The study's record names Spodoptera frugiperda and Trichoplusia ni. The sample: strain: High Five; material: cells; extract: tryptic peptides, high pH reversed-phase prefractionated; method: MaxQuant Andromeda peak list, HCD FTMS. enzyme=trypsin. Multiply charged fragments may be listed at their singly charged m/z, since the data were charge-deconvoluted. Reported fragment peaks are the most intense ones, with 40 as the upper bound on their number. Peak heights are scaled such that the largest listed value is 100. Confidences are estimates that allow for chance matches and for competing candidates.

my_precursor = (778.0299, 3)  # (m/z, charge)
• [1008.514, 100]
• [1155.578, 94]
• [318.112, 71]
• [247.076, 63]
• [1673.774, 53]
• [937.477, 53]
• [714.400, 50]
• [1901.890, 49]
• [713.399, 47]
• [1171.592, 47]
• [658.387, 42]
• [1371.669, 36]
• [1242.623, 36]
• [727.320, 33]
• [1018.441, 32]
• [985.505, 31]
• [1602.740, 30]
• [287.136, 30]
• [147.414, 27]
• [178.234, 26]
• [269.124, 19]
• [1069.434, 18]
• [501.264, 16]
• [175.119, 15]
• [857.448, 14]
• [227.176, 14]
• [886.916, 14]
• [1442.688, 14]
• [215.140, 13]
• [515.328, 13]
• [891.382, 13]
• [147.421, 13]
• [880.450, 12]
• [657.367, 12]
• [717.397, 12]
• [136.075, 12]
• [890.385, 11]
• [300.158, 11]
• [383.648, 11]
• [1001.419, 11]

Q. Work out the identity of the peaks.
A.
b3	318.112
b2	247.076
y15	1673.774
y17	1901.890
y10	1171.592
y12	1371.669
y11	1242.623
y9	985.505
y14	1602.740
y5	501.264
y8	857.448
y16 2+	886.916
y13	1442.688
y6	657.367
b8	890.385
internal-DAI	300.158

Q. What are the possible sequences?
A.
#1 MDAIEVAC(cam)AEAWQEARPGAEK: 0.99